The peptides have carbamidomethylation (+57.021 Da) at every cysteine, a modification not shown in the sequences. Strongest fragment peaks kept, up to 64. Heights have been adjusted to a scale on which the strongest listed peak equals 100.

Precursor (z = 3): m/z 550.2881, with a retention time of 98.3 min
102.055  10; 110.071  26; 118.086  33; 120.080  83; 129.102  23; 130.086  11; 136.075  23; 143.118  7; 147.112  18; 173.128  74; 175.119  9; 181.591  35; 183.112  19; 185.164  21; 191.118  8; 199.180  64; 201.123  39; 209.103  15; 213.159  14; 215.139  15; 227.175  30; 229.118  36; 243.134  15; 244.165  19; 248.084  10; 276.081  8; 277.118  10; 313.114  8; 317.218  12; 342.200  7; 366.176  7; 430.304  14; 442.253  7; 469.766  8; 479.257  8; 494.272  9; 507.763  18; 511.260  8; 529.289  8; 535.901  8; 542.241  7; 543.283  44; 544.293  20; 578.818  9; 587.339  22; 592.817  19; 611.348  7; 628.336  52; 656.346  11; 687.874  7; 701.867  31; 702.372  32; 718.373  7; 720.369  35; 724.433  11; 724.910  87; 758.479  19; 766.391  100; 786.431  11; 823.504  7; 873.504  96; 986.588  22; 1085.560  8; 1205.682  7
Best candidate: LELVHHGPMAVAFEV (prob. 99%)
Molecular formula: C76H117N19O20S; Mass error: -1.1 ppm; Bonds covered: 9 of 14; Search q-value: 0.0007; Protein: Dipeptidyl peptidase 1 (CTSC, P53634); Neutral mass: 1647.842 Da; Specificity: one end was not made by the enzyme
Annotated peaks: y1 118.086, y7 766.391, b2 243.134, b7 786.431, b9^2+ 507.763, b10 1085.560, b10^2+ 543.283, b11^2+ 592.817, b12^2+ 628.336, b13^2+ 701.867, y2-18 229.118, a2 215.139, prec-18^3+ 544.293, internal-ELV 342.200, imm E 102.055, imm H 110.071, imm F 120.080, b13^2+ 13C 702.372

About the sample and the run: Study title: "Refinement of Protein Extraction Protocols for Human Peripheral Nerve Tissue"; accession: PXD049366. Taxonomy: Homo sapiens. Sample conditions: material: sural nerve tissue, fresh frozen; extract: RIPA buffer then 8 M urea, Bullet Blender; dose: 4700 µg tissue. Digestion protease: trypsin. The measurements used Orbitrap Eclipse as the mass spectrometer and HCD for fragmentation.